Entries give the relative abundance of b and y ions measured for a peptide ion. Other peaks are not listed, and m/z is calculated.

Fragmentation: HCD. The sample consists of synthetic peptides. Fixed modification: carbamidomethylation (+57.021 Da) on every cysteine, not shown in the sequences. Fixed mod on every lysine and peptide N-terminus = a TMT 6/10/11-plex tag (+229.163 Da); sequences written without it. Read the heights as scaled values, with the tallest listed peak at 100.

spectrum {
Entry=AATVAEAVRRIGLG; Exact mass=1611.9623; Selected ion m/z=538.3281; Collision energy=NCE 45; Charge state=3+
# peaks
189.123:9.0 y2+
246.145:4.0 y3+
301.207:18.0 b1+
372.244:40.0 b2+
421.272:28.0 y8++
473.292:100.0 b3+
485.793:4.0 y9++
515.330:15.0 y5+
521.312:5.0 y10++
549.827:5.0 b9++
572.361:60.0 b4+
621.370:4.0 y12++
643.398:33.0 b5+
656.888:13.0 y13++
772.440:17.0 b6+
843.477:7.0 b7+
1041.616:6.0 y10+
}

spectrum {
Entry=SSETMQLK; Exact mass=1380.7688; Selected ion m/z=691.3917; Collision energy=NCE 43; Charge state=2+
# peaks
317.202:52.0 b1+
376.276:100.0 y1+
404.234:30.0 b2+
489.360:64.0 y2+
533.277:85.0 b3+
617.418:31.0 y3+
634.325:93.0 b4+
748.459:22.0 y4+
765.365:59.0 b5+
849.507:20.0 y5+
893.424:84.0 b6+
1006.508:23.0 b7+
1065.581:13.0 y7+
}

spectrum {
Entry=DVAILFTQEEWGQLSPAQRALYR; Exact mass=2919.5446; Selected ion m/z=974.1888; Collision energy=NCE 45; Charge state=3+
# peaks
175.119:26.0 y1+
338.182:5.0 y2+
345.197:68.0 b1+
444.266:44.0 b2+
451.266:4.0 y3+
487.780:2.0 y8++
515.303:100.0 b3+
522.303:8.0 y4+
531.296:1.0 y9++
628.387:85.0 b4+
680.378:2.0 y12++
741.471:49.0 b5+
773.418:3.0 y13++
888.539:12.0 b6+
974.553:2.0 y8+
989.587:4.0 b7+
1061.585:1.0 y9+
1117.646:1.0 b8+
1203.632:2.0 y20++
1375.731:1.0 b10+
}

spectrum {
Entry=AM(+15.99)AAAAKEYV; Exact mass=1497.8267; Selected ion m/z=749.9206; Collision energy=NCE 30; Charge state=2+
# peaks
301.207:76.0 b1+
448.243:28.0 b2+
519.280:24.0 b3+
526.303:13.0 y8++
545.328:36.0 b7++
590.317:15.0 b4+
609.849:100.0 b8++
661.354:26.0 b5+
691.381:67.0 b9++
732.391:15.0 b6+
767.450:26.0 y4+
838.487:36.0 y5+
909.524:31.0 y6+
980.561:36.0 y7+
1051.599:33.0 y8+
1198.634:17.0 y9+
}

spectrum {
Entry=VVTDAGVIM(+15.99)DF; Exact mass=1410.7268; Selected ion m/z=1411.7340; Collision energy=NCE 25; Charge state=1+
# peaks
329.239:15.0 b1+
428.149:5.0 y3+
428.307:22.0 b2+
529.355:16.0 b3+
541.233:5.0 y4+
644.382:86.0 b4+
697.323:2.0 y6+
715.419:40.0 b5+
768.360:2.0 y7+
772.440:32.0 b6+
871.509:100.0 b7+
883.387:1.0 y8+
984.593:83.0 b8+
1083.503:5.0 y10+
1131.628:16.0 b9+
1246.655:32.0 b10+
}

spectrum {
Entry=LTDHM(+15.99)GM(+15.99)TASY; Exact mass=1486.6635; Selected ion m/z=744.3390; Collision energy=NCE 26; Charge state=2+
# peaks
182.081:3.9 y1+
269.113:15.6 y2+
340.150:2.6 y3+
343.254:7.8 b1+
422.215:22.1 b5++
441.198:5.2 y4+
444.302:3.9 b2+
450.726:44.2 b6++
524.244:85.7 b7++
559.329:54.5 b3+
574.768:83.1 b8++
610.286:100.0 b9++
653.802:87.0 b10++
696.388:88.3 b4+
792.290:5.2 y7+
843.423:32.5 b5+
900.445:13.0 b6+
929.349:7.8 y8+
1044.376:1.3 y9+
1047.480:7.8 b7+
1145.424:2.6 y10+
1148.528:2.6 b8+
1219.565:2.6 b9+
}

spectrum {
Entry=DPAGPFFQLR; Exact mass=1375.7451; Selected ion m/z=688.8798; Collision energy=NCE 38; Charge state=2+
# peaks
175.119:25.0 y1+
288.203:3.0 y2+
345.197:100.0 b1+
416.262:3.0 y3+
442.250:6.0 b2+
513.287:8.0 b3+
516.785:2.0 y9++
563.330:3.0 y4+
570.308:23.0 b4+
667.361:1.0 b5+
710.398:1.0 y5+
807.451:4.0 y6+
814.430:16.0 b6+
864.473:8.0 y7+
935.510:4.0 y8+
961.498:7.0 b7+
1032.562:80.0 y9+
1089.557:4.0 b8+
1202.641:2.0 b9+
}

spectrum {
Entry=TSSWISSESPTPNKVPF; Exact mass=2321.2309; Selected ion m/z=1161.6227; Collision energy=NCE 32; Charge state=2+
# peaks
263.139:5.0 y2+
331.218:6.0 b1+
362.207:2.0 y3+
418.250:4.0 b2+
505.282:7.0 b3+
691.361:13.0 b4+
719.465:3.0 y4+
804.445:16.0 b5+
833.508:1.0 y5+
891.477:7.0 b6+
930.561:13.0 y6+
978.509:3.0 b7+
981.023:65.0 b14++
1030.557:100.0 b15++
1079.083:2.0 b16++
1107.552:9.0 b8+
1128.661:8.0 y8+
1194.584:9.0 b9+
1344.736:1.0 y10+
1392.684:4.0 b11+
1431.768:1.0 y11+
1518.800:3.0 y12+
1631.884:1.0 y13+
}

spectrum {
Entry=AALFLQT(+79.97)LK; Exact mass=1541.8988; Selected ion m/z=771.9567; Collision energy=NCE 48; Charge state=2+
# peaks
301.207:67.0 b1+
372.244:100.0 b2+
376.276:28.0 y1+
485.328:69.0 b3+
489.360:15.0 y2+
632.397:31.0 b4+
745.481:6.0 b5+
873.540:2.0 b6+
}

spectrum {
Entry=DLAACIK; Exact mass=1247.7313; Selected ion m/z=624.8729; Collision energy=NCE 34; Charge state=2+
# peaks
345.197:100.0 b1+
376.276:71.0 y1+
458.281:55.0 b2+
489.360:28.0 y2+
529.318:65.0 b3+
600.355:48.0 b4+
649.390:50.0 y3+
720.428:59.0 y4+
760.386:44.0 b5+
791.465:51.0 y5+
873.470:23.0 b6+
904.549:41.0 y6+
}